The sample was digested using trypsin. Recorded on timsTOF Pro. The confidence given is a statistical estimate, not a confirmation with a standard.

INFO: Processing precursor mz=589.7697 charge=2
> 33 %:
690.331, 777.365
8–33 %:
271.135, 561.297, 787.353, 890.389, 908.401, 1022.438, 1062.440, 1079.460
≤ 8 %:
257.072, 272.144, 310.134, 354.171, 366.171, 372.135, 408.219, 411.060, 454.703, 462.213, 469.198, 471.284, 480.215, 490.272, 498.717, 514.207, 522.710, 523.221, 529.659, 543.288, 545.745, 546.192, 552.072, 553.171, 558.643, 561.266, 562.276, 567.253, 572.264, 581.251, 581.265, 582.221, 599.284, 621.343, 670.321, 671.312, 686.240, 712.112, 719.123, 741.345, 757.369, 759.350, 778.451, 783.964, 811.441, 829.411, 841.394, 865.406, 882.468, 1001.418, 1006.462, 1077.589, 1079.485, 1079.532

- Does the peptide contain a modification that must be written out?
  No modification to report.

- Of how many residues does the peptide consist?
  The peptide has 11 residues.

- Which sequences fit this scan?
  VGNMSESELGR
Assignment confidence: 0.99
Other possibilities: none

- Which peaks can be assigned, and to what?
  y5 (561.297), y6 +E (690.331), y7 +S (777.365), y8 +M (908.401), y8++ (454.703), y9 +N (1022.438), y10 +G (1079.485), b3 +VGN (271.135), y5-H2O (543.288), y5-H2O++ (272.144), y7-H2O (759.350), y8-H2O (890.389), y10-NH3 (1062.440), precursor-NH3++ (581.265)

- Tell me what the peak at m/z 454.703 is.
  m/z: 454.703 | Ion: y8++ | Description: the last 8 residues (MSESELGR), charge 2+

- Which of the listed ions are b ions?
  b3.

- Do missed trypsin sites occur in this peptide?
  Missed sites: 0.

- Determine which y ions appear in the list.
  y5, y6, y7, y8, y9 and y10.